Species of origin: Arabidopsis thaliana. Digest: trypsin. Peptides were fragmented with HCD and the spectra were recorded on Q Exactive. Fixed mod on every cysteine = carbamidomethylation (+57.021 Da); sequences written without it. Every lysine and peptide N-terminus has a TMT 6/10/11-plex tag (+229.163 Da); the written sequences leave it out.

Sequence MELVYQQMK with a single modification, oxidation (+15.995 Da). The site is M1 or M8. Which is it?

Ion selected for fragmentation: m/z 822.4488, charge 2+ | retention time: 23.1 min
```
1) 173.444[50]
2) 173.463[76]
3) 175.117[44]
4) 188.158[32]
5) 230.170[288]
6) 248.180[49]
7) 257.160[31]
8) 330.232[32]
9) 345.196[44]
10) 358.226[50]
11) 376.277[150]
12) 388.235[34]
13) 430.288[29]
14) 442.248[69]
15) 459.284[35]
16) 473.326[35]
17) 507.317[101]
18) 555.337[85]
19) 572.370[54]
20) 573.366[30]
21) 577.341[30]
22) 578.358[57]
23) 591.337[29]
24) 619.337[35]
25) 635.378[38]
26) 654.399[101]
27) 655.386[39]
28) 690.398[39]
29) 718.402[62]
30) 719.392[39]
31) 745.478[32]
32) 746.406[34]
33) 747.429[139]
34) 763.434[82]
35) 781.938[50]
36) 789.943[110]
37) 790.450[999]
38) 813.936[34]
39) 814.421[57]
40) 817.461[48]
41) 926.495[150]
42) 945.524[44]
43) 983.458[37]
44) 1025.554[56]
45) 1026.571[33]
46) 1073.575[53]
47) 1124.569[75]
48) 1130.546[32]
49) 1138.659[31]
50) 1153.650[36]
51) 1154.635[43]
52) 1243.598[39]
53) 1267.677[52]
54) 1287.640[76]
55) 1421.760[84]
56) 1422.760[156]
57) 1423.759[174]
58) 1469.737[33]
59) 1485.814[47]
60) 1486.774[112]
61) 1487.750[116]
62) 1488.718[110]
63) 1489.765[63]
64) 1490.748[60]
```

A fit to y2 at 507.317, y4 at 763.434 and y5 at 926.495 is obtained with M1 and not with M8. Answer: M1 (M[Oxidation]ELVYQQMK).

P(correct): 99%
Fragment ions: 376.277 is y1 +K; 507.317 is y2 +M; 635.378 is y3 +Q; 763.434 is y4 +Q; 926.495 is y5 +Y; 1025.554 is y6 +V; 1138.659 is y7 +L; 1267.677 is y8 +E; 619.337 is b3 +M[Oxidation]EL; 718.402 is b4 +V; 746.406 is y4-NH3; 442.248 is b2-CH4SO; 555.337 is b3-CH4SO; 654.399 is b4-CH4SO; 817.461 is b5-CH4SO; 945.524 is b6-CH4SO; 591.337 is a3; 790.450 is precursor-CH4SO++; 813.936 is precursor-NH3++; 230.170 is tag ion